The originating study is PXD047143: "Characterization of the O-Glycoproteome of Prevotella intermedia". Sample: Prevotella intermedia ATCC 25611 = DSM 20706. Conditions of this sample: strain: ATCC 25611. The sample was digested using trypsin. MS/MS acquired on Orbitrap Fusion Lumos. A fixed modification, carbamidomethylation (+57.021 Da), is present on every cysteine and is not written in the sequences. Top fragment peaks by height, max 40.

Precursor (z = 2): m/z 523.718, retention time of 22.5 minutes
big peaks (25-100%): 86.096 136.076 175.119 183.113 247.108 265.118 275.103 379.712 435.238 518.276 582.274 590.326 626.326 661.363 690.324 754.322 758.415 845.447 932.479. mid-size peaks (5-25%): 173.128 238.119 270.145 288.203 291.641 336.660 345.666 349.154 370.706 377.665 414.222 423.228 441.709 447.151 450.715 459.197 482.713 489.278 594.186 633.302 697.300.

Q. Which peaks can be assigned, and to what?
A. 86.096 [imm L/I], 136.076 [imm Y], 175.119 [y1], 265.118 [a2], 275.103 [b2-H2O], 288.203 [y2], 291.641 [y4²⁺], 345.666 [y6-CH4SO²⁺], 349.154 [y5²⁺], 377.665 [y6²⁺], 435.238 [y3], 447.151 [b4-H2O], 459.197 [y7²⁺], 518.276 [y4-CH4SO], 582.274 [y4], 594.186 [b5-H2O], 633.302 [y5-CH4SO], 690.324 [y6-CH4SO], 697.300 [y5], 754.322 [y6]

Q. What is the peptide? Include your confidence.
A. EYGDM[Oxidation]M[Oxidation]LR
Estimated confidence: 0.99
Alternative assignments: n/a
Looks chimeric with: LSSPATLNSR (2+), giving 489.278 [y4], 590.326 [y5], 661.363 [y6], 758.415 [y7], 845.447 [y8], 932.479 [y9]